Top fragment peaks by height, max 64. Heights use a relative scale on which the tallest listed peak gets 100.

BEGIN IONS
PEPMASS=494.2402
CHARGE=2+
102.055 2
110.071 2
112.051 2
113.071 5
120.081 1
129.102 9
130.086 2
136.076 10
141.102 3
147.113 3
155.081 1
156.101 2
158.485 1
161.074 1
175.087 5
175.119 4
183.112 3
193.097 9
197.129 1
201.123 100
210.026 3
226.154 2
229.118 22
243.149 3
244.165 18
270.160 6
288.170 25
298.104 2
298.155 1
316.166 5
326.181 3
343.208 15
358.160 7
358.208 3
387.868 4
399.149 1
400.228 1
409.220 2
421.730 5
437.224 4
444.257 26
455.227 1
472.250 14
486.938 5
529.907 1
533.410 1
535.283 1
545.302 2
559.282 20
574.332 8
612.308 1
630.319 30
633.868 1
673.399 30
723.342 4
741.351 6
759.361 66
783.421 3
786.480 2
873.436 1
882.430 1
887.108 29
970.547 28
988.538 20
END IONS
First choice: DIEADTPAR, probability 99%
Modified residues: none; Precursor mass error: -1.1 ppm; Intensity explained: 50%; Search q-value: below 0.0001; Source protein: Quinone-dependent D-lactate dehydrogenase (dld, P06149); Organism: Escherichia coli; Precursor neutral mass: 986.466 Da; Order not shown by the fragments: D1-I2, P7-A8
Ion assignments: imm(E) 102.055; y1 175.119; a2 201.123; b2 229.118; y3-17 326.181; y3 343.208; b3 358.160; y4 444.257; y5 559.282; y6-18 612.308; y6 630.319; y7-18 741.351; y7 759.361

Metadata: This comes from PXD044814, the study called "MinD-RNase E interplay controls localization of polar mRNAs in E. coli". Derived from Escherichia coli. The sample: strain: chi1488 (minicell-producing); material: minicells (cell poles); extract: anti-GFP pull-down of MS2-GFP-bound RNA, on-bead tryptic digest. Digested with trypsin. Data were collected on Q Exactive Plus. These are deconvoluted peaks, so an ion of higher charge, the precursor included, can appear at its 1+ m/z.